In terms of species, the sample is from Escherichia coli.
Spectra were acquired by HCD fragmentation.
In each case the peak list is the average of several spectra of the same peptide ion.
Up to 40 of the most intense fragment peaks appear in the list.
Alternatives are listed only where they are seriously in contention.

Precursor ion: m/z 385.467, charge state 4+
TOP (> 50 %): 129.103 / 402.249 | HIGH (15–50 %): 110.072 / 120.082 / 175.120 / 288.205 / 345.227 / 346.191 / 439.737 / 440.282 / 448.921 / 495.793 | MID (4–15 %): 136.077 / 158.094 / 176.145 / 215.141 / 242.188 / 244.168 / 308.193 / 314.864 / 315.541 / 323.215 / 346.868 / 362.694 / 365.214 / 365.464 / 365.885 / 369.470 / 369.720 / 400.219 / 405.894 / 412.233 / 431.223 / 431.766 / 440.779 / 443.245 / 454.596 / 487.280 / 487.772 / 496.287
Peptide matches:
* LKEIIHQQM[Oxidation]GGLR | 99%
Chemical formula: C66H115N21O19S
Share of listed intensity explained: 41%
Backbone bonds with an ion: 7 of 12
From protein: Inosine-5'-monophosphate dehydrogenase (guaB, P0ADG7)
Protein positions: 427-439
Taxon: Escherichia coli
Order not shown by the fragments: L1-K2, E3-Q7
Peak identities: 110.072: imm(H), 158.094: y1-NH3, 175.120: y1, 242.188: b2, 288.205: y2, 345.227: y3, 369.470: precursor-CH4SO(4+), 369.720: precursor-CH4SO(4+) isotope, 402.249: y4, 431.766: b7(2+), 487.280: b8-NH3(2+), 495.793: b8(2+), 496.287: b8(2+) isotope